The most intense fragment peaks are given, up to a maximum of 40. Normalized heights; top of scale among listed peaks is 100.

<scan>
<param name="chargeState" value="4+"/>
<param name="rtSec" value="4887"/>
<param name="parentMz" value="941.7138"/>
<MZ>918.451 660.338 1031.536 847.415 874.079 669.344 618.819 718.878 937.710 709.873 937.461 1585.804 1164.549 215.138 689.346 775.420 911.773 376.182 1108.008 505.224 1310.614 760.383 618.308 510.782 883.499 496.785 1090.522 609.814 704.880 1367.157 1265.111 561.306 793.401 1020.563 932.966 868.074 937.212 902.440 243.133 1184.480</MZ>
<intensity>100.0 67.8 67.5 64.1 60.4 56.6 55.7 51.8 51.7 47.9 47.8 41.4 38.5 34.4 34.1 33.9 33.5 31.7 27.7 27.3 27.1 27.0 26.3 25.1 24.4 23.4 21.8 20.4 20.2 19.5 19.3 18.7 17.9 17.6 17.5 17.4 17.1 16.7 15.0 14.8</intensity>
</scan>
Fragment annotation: 376.182 = y3, 505.224 = y4, 618.308 = y5, 689.346 = y6, 760.383 = y7, 847.415 = y8, 918.451 = y9, 1031.536 = y10, 1585.804 = y15, 793.401 = y15^2, 1108.008 = y20^2, 1164.549 = y21^2, 243.133 = b2, 883.499 = b8, 1020.563 = b9, 510.782 = b9^2, 561.306 = b10^2, 618.819 = b11^2, 669.344 = b12^2, 718.878 = b13^2, 775.420 = b14^2, 1310.614 = b23^2, 874.079 = b23^3, 1367.157 = b24^2, 911.773 = b24^3, 609.814 = b11-H2O^2, 660.338 = b12-H2O^2, 709.873 = b13-H2O^2, 932.966 = b17-NH3^2, 215.138 = a2, 937.212 = parent-H2O^4, 937.461 = parent-NH3^4, 937.710 = parent-NH3^4 iso1
Putative IDs:
1. EIVQRLSGHTDTVLC(+57.02)TAC(+57.02)HPTENIIASAALENDK (99%)
Mass error: -1.2 ppm | Cleavages seen: 18 of 33 | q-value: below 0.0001 | From protein: WD repeat-containing protein 5 (LOC113494496, A0A7E5VKD8) | Observed mass: 3762.826 Da | Stretches of unproven order: E1-I2, V3-G8, C15-H19, P20-N23, N32-K34

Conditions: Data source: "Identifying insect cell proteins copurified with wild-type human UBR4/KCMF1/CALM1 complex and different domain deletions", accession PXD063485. The analysed material came from Trichoplusia ni. Sample conditions: strain: High Five cells; material: purified recombinant human UBR4/KCMF1/CALM1 complex with copurified insect proteins; extract: HisTrap affinity and size-exclusion purification. Proteins were cut into peptides with trypsin. These are HCD spectra acquired on Orbitrap Exploris 480.